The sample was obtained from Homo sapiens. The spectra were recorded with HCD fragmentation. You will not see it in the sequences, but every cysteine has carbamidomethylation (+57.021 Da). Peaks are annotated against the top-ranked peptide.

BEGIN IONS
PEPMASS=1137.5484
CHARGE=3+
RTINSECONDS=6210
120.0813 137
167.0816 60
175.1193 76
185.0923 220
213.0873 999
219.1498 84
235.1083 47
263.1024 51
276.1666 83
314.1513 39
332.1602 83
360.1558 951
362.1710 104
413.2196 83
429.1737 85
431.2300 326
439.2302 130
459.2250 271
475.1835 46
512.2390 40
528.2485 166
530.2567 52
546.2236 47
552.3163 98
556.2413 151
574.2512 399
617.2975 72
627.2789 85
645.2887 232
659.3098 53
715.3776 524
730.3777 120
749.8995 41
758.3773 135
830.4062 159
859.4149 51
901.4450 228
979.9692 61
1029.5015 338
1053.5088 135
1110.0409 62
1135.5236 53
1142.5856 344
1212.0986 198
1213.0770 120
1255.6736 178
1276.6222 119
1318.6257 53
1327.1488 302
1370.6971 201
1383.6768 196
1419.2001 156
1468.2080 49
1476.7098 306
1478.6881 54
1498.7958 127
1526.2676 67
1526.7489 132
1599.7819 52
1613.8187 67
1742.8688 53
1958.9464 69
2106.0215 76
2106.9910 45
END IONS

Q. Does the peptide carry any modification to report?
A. No, none.

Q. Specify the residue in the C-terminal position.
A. Arginine, symbol R.

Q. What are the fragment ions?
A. 120.0813 F immonium, 175.1193 y1, 185.0923 a2, 213.0873 b2, 235.1083 internal-FS, 263.1024 internal-DF, 276.1666 y2, 332.1602 a3, 360.1558 b3, 362.1710 internal-DFV, 431.2300 a4, 439.2302 y3, 459.2250 b4, 552.3163 y4, 556.2413 b5-H2O, 574.2512 b5, 617.2975 a6, 627.2789 b6-H2O, 645.2887 b6, 715.3776 y5, 730.3777 a7, 749.8995 y12^2, 758.3773 b7, 830.4062 y6, 859.4149 b8, 901.4450 y7, 979.9692 y16^2, 1029.5015 y8, 1053.5088 y17^2, 1110.0409 y18^2, 1135.5236 b10, 1142.5856 y9, 1212.0986 y20^2, 1255.6736 y10, 1276.6222 y21^2, 1318.6257 y22-NH3^2, 1327.1488 y22^2, 1370.6971 y11, 1383.6768 y23^2, 1419.2001 y24^2, 1468.2080 y25-NH3^2, 1476.7098 y25^2, 1498.7958 y12, 1526.2676 y26^2, 1599.7819 y27^2, 1613.8187 y13, 1742.8688 y14, 1958.9464 y16, 2106.0215 y17

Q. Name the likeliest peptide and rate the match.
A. PDFVDALTEFGIFSEEDKDIIQADYLYTR (prob. 0.99)

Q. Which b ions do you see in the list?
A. b2, b3, b4, b5, b6, b7, b8 and b10.

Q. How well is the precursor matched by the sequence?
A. Theoretical m/z 1137.5487; mass error -0.2 ppm.

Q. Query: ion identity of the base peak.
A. Ion: b2. m/z: 213.0873. Corresponds to the first 2 residues (PD), charge 1+.

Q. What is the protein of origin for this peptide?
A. Protein adenylyltransferase FICD (FICD, Q9BVA6), residues 137 to 165.